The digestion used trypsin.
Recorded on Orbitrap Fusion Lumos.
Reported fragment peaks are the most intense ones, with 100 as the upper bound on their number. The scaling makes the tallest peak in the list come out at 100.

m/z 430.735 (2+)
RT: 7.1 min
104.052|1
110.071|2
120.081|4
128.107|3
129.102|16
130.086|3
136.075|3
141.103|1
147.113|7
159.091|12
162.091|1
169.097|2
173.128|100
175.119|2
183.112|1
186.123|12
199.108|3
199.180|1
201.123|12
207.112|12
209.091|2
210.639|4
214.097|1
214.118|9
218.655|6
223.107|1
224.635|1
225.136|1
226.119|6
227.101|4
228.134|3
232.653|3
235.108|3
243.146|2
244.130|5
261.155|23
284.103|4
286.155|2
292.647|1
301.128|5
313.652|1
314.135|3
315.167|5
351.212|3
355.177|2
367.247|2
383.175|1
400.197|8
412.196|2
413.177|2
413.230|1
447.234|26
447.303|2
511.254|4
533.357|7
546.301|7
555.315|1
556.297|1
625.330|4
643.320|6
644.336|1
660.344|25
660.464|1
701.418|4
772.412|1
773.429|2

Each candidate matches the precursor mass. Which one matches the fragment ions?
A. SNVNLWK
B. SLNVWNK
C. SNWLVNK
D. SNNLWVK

Result: B, SLNVWNK. The counts of b and y ions that match are 2 for A, 8 for B, 3 for C and 2 for D.

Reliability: 99%
Labelled peaks: 147.113: y1 +K; 261.155: y2 +N; 447.234: y3 +W; 546.301: y4 +V; 660.344: y5 +N; 773.429: y6 +L; 201.123: b2 +SL; 315.167: b3 +N; 129.102: y1-H2O; 130.086: y1-NH3; 243.146: y2-H2O; 244.130: y2-NH3; 643.320: y5-NH3; 183.112: b2-H2O; 173.128: a2; 186.123: int(NV-CO); 214.118: int(NV); 228.134: int(LN); 286.155: int(VW); 301.128: int(WN); 400.197: int(NVW); 159.091: immonium W